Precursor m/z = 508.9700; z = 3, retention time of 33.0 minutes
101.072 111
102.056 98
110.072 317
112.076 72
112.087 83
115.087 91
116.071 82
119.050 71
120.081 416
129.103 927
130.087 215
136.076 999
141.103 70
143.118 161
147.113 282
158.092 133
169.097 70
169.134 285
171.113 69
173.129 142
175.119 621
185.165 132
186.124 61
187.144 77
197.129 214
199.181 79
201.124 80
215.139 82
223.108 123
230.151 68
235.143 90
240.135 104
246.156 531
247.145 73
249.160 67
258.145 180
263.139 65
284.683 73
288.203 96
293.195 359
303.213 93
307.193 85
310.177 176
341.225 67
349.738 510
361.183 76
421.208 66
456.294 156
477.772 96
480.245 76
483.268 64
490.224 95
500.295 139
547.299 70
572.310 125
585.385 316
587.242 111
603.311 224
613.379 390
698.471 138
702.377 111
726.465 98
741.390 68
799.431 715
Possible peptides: {"KRTNIIPVIEDAR": 0.70, "KRTNIIPVLEDAR": 0.15}
Fragment ions (first sequence): [(102.056, "E immonium"), (112.087, "R-NH3 immonium"), (158.092, "y1-NH3"), (175.119, "y1"), (246.156, "y2"), (307.193, "b5²⁺"), (361.183, "y3"), (483.268, "b4-NH3"), (490.224, "y4"), (500.295, "b4"), (585.385, "a5"), (603.311, "y5"), (613.379, "b5"), (698.471, "a6"), (702.377, "y6"), (726.465, "b6"), (799.431, "y7")]

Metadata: Derived from Homo sapiens. The study maps proteome changes in primary human peripheral blood mononuclear cells after inflammatory stimulation and after treatment of activated cells with the glucocorticoid dexamethasone. This dataset holds the nuclear protein fraction of stimulated, dexamethasone-treated cells from three donors, each split into four fractions and measured twice. Primary PBMCs stimulated and dexamethasone-treated; nuclear proteins extracted and fractionated into four fractions; shotgun LC-MS/MS on a Q Exactive. Conditions of this sample: material: peripheral blood mononuclear cells; treatment: inflammatory stimulation plus dexamethasone; extract: nuclear proteins; method: Q Exactive LC-MS/MS. The digest was prepared with trypsin. The fragments were produced by HCD.